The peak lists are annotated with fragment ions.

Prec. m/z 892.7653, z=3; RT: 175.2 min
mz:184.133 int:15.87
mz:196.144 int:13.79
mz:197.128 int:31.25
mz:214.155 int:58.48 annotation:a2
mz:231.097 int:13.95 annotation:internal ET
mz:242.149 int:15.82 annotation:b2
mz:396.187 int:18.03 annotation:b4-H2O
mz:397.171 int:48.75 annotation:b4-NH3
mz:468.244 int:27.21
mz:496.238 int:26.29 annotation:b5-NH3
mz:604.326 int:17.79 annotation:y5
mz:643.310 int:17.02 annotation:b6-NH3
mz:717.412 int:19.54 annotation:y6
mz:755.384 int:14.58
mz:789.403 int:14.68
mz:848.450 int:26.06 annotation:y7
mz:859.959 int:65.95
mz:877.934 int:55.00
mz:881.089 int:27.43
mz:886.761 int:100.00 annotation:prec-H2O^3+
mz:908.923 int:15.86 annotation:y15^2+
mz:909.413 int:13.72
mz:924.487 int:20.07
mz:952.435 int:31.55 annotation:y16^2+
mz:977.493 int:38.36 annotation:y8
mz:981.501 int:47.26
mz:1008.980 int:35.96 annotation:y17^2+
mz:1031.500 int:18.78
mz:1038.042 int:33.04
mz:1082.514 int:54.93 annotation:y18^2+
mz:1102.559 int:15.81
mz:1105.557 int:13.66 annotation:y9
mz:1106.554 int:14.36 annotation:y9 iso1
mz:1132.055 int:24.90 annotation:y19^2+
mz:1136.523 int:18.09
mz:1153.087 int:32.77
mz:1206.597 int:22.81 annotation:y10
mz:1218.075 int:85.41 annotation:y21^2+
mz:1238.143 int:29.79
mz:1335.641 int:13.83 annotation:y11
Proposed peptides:
1. QIGDVFISHSQEETQEMLEEAKK: high
Modified residues: none
Molecular formula: C114H182N30O42S
Precursor error: -0.3 ppm
Share of listed intensity explained: 59%
Protein: Prefoldin subunit 4 (PFDN4, Q9NQP4)
Position in protein: 70-92
Taxon: Homo sapiens

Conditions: Organism: Homo sapiens. Experimental condition: material: cell lysate tryptic digest; method: 1D RP UHPLC-MS/MS, 360 min gradient. Frag. method: HCD.